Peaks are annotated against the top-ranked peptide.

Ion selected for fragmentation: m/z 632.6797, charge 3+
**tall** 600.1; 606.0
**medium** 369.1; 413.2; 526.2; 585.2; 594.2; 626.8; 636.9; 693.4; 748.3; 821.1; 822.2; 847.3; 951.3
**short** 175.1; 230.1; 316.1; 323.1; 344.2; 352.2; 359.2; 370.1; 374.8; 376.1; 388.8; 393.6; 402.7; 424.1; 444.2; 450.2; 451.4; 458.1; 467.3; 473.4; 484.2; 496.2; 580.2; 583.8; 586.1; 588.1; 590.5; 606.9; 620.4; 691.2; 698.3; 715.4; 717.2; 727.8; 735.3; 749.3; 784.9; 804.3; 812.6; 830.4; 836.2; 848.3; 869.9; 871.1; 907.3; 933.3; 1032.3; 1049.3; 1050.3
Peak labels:
- y1 +R, 175.1
- y3 +PP, 369.1
- y9++, 636.9
- b1 +[TMT6plex]-N, 344.2
- b2-H3PO4, 413.2
- b3-H3PO4, 526.2
- b9-H3PO4++, 715.4
- b11-H3PO4++, 812.6
- p-H3PO4+++, 600.1
- p-H2O+++, 626.8
- y3 isotope, 370.1
Suggested sequence: [TMT6plex]-NS[Phospho]LPPSHQK[TMT6plex]PPR, probability 0.99
PTMs: a TMT 6/10/11-plex tag on the N-terminus, phosphorylation on S2 and a TMT 6/10/11-plex tag on K9 | Cleavages seen: 4 of 11 | Protein match: Acetyl-CoA carboxylase 2 (ACACB, O00763) | Measured neutral mass: 1895.017 Da

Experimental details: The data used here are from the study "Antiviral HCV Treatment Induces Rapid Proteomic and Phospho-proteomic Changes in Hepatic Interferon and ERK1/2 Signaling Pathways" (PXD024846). The specimen is from Homo sapiens. Recorded for this sample: material: liver biopsy; clinical group: chronic hepatitis C virus infection; treatment: before and after direct-acting antiviral therapy mixed in TMT plex. The mass spectrometer used for acquisition was Orbitrap Fusion. MS2 resolution: low (0.5 m/z tolerance).